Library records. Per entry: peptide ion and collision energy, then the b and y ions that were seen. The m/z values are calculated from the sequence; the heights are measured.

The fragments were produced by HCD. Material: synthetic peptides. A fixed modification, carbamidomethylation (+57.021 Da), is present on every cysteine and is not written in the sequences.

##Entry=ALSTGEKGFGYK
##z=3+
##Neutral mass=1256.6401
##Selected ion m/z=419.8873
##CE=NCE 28
# m/z (Th)	rel. int. (%)	Ion
147.1128	11.4	y1
185.1284	14.7	b2
272.1605	1.0	b3
310.1761	4.2	y2
350.1949	2.0	y6²⁺
367.1976	4.8	y3
414.7162	1.2	y7²⁺
443.2269	17.7	y8²⁺
493.7507	27.7	y9²⁺
514.2660	2.6	y4
537.2667	100.0	y10²⁺
571.2875	16.3	y5
593.8088	15.0	y11²⁺
699.3824	11.1	y6
828.4250	3.5	y7
885.4465	25.5	y8
986.4942	3.5	y9
1073.5262	1.5	y10

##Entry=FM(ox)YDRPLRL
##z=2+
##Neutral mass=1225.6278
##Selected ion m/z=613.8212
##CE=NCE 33
# m/z (Th)	rel. int. (%)	Ion
132.1019	2.4	y1
288.2030	2.0	y2
295.1111	8.4	b2
327.7241	100.0	y5²⁺
466.7693	9.7	y7²⁺
498.3398	31.2	y4
548.2739	12.8	b8²⁺
654.4410	3.7	y5
729.3025	4.8	b5
932.5312	2.9	y7
939.4393	4.1	b7

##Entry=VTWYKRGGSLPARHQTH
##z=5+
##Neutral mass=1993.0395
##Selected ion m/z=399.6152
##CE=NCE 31
# m/z (Th)	rel. int. (%)	Ion
129.0659	8.6	y2²⁺
156.0768	100.0	y1
201.1234	7.0	b2
257.1244	9.5	y2
261.6246	0.8	y4²⁺
282.8158	12.7	y7³⁺
339.6751	1.0	y5²⁺
375.1937	9.1	y6²⁺
385.1830	1.4	y3
423.7201	36.9	y7²⁺
439.5692	2.0	y12³⁺
439.5752	2.0	b12³⁺
446.2454	0.8	b7²⁺
474.7561	7.4	b8²⁺
480.2621	1.1	y8²⁺
482.2675	9.8	y13³⁺
518.2722	2.4	b9²⁺
522.2419	1.5	y4
536.6219	44.8	y14³⁺
537.2952	19.3	b14³⁺
580.7996	1.3	y11²⁺
598.6484	9.9	y15³⁺
623.3406	1.1	b11²⁺
632.3309	0.9	y16³⁺
678.3430	1.0	y5
749.3801	1.6	y6
804.4293	0.6	y14²⁺
846.4329	3.7	y7
948.5050	1.9	b8

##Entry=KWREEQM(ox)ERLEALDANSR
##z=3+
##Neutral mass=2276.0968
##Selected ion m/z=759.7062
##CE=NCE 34
# m/z (Th)	rel. int. (%)	Ion
158.0944	13.6	b2²⁺
175.1190	76.0	y1
262.1510	8.3	y2
447.2310	100.0	y4
562.2579	21.1	y5
572.8071	18.4	y10²⁺
637.3284	10.0	y11²⁺
645.3064	9.8	b9²⁺
675.3420	15.7	y6
729.3679	28.2	b5
746.3792	46.1	y7
857.4265	9.4	b6
875.4218	41.4	y8
915.9438	25.3	b14²⁺
988.5058	17.1	y9

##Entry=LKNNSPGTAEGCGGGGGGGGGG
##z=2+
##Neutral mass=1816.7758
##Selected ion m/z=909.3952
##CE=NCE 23
# m/z (Th)	rel. int. (%)	Ion
133.0608	1.9	y2
190.0822	2.7	y3
242.1863	15.0	b2
247.1037	4.4	y4
304.1252	10.8	y5
356.2292	5.7	b3
361.1466	15.7	y6
418.1681	17.7	y7
470.2722	14.0	b4
475.1895	19.0	y8
532.2110	15.0	y9
557.3042	73.1	b5
589.2325	33.9	y10
654.3569	3.2	b6
700.8148	0.7	b15²⁺
711.3784	7.4	b7
729.3255	1.4	b16²⁺
749.2631	12.5	y11
757.8362	5.9	b17²⁺
786.3470	13.7	b18²⁺
806.2846	52.1	y12
812.4261	23.4	b8
814.8577	16.3	b19²⁺
843.3685	17.7	b20²⁺
852.8531	3.7	y21²⁺
871.8792	16.2	b21²⁺
883.4632	27.9	b9
935.3272	32.3	y13
1006.3643	25.5	y14
1012.5058	41.5	b10
1069.5272	8.0	b11
1107.4120	6.4	y15
1164.4335	6.1	y16
1229.5579	18.5	b12
1261.4862	100.0	y17
1286.5793	8.1	b13
1343.6008	9.8	b14
1348.5182	13.0	y18
1400.6223	9.6	b15
1457.6438	7.8	b16
1462.5612	3.4	y19
1514.6653	5.3	b17
1571.6866	1.7	b18
1576.6041	9.1	y20